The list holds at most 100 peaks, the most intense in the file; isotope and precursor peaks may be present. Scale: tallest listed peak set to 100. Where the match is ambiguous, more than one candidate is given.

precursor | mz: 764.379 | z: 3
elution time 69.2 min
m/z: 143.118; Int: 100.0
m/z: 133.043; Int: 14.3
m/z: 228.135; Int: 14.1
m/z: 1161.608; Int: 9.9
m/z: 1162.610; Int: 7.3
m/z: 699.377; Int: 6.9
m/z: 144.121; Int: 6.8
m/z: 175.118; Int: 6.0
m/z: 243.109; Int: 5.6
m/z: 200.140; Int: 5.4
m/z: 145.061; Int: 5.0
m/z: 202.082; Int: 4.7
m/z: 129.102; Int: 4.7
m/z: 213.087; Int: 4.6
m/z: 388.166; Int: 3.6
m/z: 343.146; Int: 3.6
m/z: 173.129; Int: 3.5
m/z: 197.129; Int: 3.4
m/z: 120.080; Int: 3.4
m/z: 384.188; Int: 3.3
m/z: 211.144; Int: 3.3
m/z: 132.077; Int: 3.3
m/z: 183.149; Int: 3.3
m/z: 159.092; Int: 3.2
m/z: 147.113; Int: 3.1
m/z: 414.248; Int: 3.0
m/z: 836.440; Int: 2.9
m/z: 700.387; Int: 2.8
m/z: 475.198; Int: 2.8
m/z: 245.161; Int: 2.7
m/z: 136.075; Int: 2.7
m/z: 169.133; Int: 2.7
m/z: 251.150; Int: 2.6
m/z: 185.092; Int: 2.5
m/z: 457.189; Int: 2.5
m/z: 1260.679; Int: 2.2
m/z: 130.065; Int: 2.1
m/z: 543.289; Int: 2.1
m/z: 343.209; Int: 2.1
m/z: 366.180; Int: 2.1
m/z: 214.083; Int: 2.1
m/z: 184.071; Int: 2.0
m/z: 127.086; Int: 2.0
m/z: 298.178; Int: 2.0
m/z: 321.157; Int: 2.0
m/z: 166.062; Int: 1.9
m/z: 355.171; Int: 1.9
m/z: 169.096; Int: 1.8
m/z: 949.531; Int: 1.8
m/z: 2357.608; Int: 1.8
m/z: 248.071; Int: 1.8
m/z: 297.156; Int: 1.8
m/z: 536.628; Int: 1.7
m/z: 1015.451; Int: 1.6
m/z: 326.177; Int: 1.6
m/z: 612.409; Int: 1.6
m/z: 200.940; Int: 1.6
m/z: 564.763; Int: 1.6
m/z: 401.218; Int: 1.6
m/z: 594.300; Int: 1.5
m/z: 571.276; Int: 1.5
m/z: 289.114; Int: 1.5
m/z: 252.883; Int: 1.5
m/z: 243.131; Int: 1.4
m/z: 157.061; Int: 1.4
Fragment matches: y1 175.118; y3 343.209; y4 414.248; y5 543.289; y7 699.377; y8 836.440; y9 949.531; y11 1161.608; y12 1260.679; b2 228.135; b3 388.166; b4 475.198; b4-H2O 457.189; a1 143.118; a2 200.140; internal AP 169.096; internal VP-CO 169.133; internal NS-H2O 184.071; internal PD-CO 185.092; internal VP 197.129; internal NS 202.082; internal PD 213.087; internal NQ 243.109; internal C(+57.02)S 248.071; internal IH 251.150; internal DIH 366.180; imm(C(cam)) 133.043; a1 iso1 144.121; y11 iso1 1162.610
ID: (+57.02)-LGC(+57.02)SLNQNSVPDIHGVEAPAR
Confidence: leaning, 70%
Competing matches: none
Precursor neutral mass: 2290.115 Da

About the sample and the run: Source organism: Homo sapiens. The study searches for new candidate p53-regulated genes using cancer cell lines exposed to p53-activating agents. For proteomics, A549 cells were left untreated or treated with actinomycin D plus nutlin-3a, and both cell lysates and conditioned serum-free medium (secretome) were analysed by label-free LC-MS/MS in triplicate. Experimental condition: strain: A549; time: 48 h; medium: DMEM + 10% FBS 24 h, then serum-free DMEM 24 h. Digestion enzyme: trypsin. Which instrument and fragmentation? Q Exactive and HCD.